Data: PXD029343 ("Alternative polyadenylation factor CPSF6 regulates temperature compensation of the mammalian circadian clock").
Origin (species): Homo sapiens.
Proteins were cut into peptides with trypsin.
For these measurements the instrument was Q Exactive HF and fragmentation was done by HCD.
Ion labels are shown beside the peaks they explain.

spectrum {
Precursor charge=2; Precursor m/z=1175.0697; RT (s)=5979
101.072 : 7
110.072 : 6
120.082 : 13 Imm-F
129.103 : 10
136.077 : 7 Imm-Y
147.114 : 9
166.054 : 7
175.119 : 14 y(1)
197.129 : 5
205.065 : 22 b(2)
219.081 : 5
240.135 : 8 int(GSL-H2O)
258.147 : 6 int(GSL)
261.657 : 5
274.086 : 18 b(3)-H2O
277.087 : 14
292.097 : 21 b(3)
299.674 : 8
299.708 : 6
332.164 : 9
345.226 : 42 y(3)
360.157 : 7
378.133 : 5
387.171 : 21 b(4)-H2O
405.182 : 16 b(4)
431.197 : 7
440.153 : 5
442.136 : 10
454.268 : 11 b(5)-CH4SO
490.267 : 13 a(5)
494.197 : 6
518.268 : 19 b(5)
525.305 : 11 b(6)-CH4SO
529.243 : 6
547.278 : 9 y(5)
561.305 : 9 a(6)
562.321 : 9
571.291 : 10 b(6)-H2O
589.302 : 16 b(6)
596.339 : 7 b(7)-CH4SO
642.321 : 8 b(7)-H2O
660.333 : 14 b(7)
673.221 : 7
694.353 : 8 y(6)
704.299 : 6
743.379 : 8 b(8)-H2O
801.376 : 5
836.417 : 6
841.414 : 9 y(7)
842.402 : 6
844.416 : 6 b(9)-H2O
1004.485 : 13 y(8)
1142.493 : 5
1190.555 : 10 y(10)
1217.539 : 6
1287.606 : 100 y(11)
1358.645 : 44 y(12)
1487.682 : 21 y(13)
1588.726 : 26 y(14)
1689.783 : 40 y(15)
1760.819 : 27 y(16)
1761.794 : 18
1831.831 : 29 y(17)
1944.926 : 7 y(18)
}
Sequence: M(ox)GSLLAATTEAPGEYFFSDGIR
Assignment confidence: 99%
Other possibilities: none found
Modified residues: oxidation on M1 | Monoisotopic mass: 2348.0995 Da | Mass error: +10.8 ppm | Matched intensity: 76% | Cleavages seen: 17 of 21 | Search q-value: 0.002 | From protein: Inosine-5'-monophosphate dehydrogenase 2 (IMPDH2, P12268) | Protein positions: 386-407